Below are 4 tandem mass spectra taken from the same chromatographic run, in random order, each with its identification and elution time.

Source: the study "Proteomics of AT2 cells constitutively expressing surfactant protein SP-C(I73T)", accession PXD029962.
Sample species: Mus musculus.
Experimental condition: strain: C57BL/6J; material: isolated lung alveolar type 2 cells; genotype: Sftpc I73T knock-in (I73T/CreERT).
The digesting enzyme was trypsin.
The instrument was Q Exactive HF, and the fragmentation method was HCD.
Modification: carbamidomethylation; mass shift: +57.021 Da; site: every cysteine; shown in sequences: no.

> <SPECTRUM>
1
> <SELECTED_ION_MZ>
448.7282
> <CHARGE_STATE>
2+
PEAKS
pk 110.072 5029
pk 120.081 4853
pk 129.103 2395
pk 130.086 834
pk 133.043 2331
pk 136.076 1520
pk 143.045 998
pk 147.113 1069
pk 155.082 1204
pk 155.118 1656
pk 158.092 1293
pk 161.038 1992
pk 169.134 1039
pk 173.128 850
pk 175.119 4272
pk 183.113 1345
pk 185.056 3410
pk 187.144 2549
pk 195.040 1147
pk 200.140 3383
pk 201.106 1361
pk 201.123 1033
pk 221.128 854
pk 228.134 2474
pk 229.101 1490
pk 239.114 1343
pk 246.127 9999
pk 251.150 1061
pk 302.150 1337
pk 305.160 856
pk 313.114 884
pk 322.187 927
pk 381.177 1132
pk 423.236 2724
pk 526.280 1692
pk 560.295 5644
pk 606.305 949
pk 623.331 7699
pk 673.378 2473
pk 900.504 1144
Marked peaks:
| m/z | ion |
|---|---|
| 246.127 | a2 |
| 623.331 | y5 |
| 120.081 | immonium F |
| 175.119 | y1 |
| 133.043 | a1 |
| 526.280 | y4 |
| 302.150 | int(PGF) |
| 158.092 | y1-NH3 |
| 606.305 | y5-NH3 |
| 322.187 | y2 |
| 305.160 | y2-NH3 |
Proposed sequence: CLPGFFR 98%
Probably mixed in: DNTINLIHTFR [z=3] - y3 423.236, y4 560.295, y5 673.378, y7 900.504
Eluted at 89.4 min

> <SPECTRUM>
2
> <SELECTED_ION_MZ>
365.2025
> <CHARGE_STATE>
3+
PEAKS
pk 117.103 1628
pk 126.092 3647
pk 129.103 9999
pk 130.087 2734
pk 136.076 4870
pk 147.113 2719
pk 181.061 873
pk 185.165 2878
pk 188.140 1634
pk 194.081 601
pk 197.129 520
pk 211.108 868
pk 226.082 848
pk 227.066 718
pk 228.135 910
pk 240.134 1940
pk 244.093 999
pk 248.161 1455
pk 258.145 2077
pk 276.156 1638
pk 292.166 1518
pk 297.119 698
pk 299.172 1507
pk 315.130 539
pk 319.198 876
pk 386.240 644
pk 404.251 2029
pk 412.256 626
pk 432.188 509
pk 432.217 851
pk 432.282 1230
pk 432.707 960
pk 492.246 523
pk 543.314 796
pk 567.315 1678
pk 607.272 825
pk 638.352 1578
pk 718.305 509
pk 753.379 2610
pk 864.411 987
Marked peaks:
| m/z | ion |
|---|---|
| 129.103 | y1-H2O |
| 136.076 | immonium Y |
| 185.165 | a2 |
| 130.087 | y1-NH3 |
| 147.113 | y1 |
| 753.379 | y6 |
| 258.145 | y2-H2O |
| 404.251 | y3 |
| 567.315 | y4 |
| 276.156 | y2 |
| 638.352 | y5 |
| 292.166 | int(YK) |
| 244.093 | int(QD) |
| 864.411 | y7-NH3 |
| 432.707 | y7-NH3++ |
| 228.135 | int(VQ) |
| 432.217 | y7-H2O++ |
| 386.240 | y3-H2O |
| 315.130 | int(QDA) |
| 492.246 | int(AYKE) |
Proposed sequence: IVQDAYKEK 99%
Eluted at 12.0 min

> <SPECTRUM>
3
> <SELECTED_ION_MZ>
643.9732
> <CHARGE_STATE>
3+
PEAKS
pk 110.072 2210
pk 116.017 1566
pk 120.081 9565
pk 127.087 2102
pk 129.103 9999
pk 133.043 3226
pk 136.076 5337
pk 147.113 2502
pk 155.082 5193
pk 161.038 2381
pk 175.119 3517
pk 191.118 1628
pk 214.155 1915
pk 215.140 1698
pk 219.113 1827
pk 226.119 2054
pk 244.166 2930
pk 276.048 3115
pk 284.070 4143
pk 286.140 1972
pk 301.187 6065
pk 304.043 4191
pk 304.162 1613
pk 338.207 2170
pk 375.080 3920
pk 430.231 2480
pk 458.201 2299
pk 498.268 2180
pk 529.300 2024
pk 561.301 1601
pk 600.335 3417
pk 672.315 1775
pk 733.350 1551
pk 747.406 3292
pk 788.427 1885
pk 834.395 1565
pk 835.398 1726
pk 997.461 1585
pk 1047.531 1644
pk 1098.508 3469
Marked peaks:
| m/z | ion |
|---|---|
| 120.081 | immonium F |
| 136.076 | immonium Y |
| 175.119 | y1 |
| 1098.508 | y9 |
| 133.043 | immonium C(cam) |
| 226.119 | int(APG) |
| 219.113 | b2 |
| 191.118 | a2 |
| 304.162 | y2 |
| 561.301 | y4 |
| 997.461 | y8 |
| 834.395 | y7 |
| 733.350 | y6 |
Proposed sequence: FAPGLSCVTYTGDKEER 99%
Probably mixed in: CCAADDKEACFAVEGPK [z=3] - y1 147.113, y2 244.166, y3 301.187, y4 430.231, y5 529.300, y6 600.335, y7 747.406
Eluted at 63.0 min

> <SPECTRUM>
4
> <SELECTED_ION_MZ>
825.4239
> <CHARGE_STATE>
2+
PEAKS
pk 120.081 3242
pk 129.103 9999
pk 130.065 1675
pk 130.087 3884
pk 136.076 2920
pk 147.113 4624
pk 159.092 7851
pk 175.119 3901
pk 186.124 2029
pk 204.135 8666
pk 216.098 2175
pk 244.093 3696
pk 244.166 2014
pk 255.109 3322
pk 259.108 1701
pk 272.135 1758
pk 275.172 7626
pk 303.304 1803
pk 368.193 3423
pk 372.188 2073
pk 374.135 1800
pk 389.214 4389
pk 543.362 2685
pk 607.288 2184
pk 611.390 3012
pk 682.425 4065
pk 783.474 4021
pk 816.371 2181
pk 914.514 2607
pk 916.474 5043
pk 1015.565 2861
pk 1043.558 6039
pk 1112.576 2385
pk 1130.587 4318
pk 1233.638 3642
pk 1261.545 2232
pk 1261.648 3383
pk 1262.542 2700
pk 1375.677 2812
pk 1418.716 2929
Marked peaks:
| m/z | ion |
|---|---|
| 129.103 | y1-H2O |
| 204.135 | y2 |
| 275.172 | y3 |
| 1043.558 | b9 |
| 147.113 | y1 |
| 389.214 | y4 |
| 1130.587 | b10 |
| 682.425 | b6 |
| 783.474 | b7 |
| 130.087 | y1-NH3 |
| 368.193 | b3-NH3 |
| 255.109 | b2-NH3 |
| 611.390 | b5 |
| 1015.565 | a9 |
| 1375.677 | b12 |
| 914.514 | b8 |
| 1112.576 | b10-H2O |
| 607.288 | y6 |
| 372.188 | y4-NH3 |
| 186.124 | y2-H2O |
| 272.135 | b2 |
Proposed sequence: DRLLLATMESMNAGK 99%
Eluted at 100.2 min